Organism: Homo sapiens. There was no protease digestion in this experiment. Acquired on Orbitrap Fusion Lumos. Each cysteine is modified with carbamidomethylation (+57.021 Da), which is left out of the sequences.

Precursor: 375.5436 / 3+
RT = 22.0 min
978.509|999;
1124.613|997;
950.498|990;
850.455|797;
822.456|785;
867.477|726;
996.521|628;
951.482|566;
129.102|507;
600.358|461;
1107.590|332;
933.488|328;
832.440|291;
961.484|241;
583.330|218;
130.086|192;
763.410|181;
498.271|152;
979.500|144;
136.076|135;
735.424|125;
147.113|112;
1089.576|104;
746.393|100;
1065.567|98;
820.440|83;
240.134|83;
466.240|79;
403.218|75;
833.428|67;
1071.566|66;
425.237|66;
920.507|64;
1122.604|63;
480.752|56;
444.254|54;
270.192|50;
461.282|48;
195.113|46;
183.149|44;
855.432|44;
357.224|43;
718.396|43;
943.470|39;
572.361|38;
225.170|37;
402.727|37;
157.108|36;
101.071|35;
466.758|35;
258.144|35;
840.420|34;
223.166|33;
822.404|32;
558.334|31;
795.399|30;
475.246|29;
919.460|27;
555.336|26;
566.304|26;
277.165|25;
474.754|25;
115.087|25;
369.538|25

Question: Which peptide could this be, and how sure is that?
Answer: {"RLSSRYSQK": "99%"}

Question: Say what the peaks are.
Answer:
147.11  y1
855.43  y7
270.19  b2
357.22  b3
444.25  b4
600.36  b5
763.41  b6
850.46  b7
978.51  b8
129.10  y1-18
130.09  y1-17
258.14  y2-17
950.50  y8-18
951.48  y8-17
583.33  b5-17
746.39  b6-17
832.44  b7-18
833.43  b7-17
961.48  b8-17
480.75  b8-18^2
572.36  a5
735.42  a6
822.46  a7
369.54  prec-18^3
1124.61  prec
101.07  Imm-Q
136.08  Imm-Y

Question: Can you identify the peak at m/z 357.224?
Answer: The signal at m/z 357.224 corresponds to b3, namely the first 3 residues (RLS), charge 1+.

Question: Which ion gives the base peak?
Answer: m/z 978.509 is b8: the first 8 residues (RLSSRYSQ), charge 1+.

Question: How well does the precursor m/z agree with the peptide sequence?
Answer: The m/z should be 375.5439 in theory, so the error is -0.7 ppm.

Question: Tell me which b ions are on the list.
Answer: b2, b3, b4, b5, b6, b7 and b8.